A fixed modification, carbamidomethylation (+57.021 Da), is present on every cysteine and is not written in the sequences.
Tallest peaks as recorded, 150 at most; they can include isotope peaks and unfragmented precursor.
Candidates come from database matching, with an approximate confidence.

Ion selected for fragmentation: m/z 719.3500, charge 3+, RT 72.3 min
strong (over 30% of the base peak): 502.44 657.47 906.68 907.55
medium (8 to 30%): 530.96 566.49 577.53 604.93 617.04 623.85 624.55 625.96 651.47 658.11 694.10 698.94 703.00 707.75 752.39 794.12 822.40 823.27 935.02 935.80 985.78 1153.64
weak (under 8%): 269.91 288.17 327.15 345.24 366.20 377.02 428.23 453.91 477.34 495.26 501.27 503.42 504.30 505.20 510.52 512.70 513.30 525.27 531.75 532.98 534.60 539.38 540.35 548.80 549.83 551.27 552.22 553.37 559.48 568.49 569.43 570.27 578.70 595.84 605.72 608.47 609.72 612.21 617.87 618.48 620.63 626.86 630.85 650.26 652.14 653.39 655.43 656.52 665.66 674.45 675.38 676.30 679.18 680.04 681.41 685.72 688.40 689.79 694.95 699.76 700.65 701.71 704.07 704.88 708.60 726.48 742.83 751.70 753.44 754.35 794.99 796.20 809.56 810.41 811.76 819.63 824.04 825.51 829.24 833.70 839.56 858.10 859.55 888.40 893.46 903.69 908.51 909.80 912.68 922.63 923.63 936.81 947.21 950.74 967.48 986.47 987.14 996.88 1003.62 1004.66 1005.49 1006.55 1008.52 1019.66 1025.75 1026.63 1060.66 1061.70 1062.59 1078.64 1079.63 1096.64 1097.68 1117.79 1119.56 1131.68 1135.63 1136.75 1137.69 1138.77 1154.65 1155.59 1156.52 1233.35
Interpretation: GETGPAGRP[Oxidation]GEAGPPGPPGPAGEK
Conf.: 70%
Alternative assignments: none close
Neutral mass: 2155.028 Da
Annotated peaks: 345.24 = b4; 495.26 = b6-H2O; 502.44 = y11^2; 530.96 = y12^2; 566.49 = y13^2; 577.53 = b13^2; 604.93 = y20^3; 617.04 = b14-H2O^2; 623.85 = y21^3; 625.96 = b14^2; 655.43 = y7; 657.47 = y22^3; 674.45 = b15^2; 694.10 = b16-H2O^2; 703.00 = b16^2; 726.48 = b8; 752.39 = y8; 753.44 = y8 iso1; 794.12 = y17^2; 809.56 = y9; 810.41 = y9 iso1; 822.40 = y18^2 or b9-NH3; 858.10 = y19^2; 906.68 = y10 or y20^2; 912.68 = b21^2; 935.02 = y21^2; 985.78 = y22^2; 1003.62 = y11; 1004.66 = y11 iso1; 1060.66 = y12; 1061.70 = y12 iso1; 1096.64 = b12; 1097.68 = b12 iso1; 1153.64 = b13; 1154.65 = b13 iso1

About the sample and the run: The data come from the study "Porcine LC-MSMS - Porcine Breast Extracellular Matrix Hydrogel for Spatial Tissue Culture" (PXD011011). Material from Sus scrofa domesticus was analysed. Proteomic characterisation of the extracellular matrix extracted from decellularised porcine breast fatty tissue, used to make hydrogels and porous scaffolds for spatial culture of human breast cells. Decellularisation with detergents (conventional method versus a modified method) was followed by protein extraction with a urea/thiourea gradient and LC-MS/MS identification. Sample details: material: decellularized breast fatty tissue extracellular matrix. Proteins were proteolysed with trypsin. Instrument used: LTQ Orbitrap Elite. The fragment scans are low resolution (about ±0.5 m/z).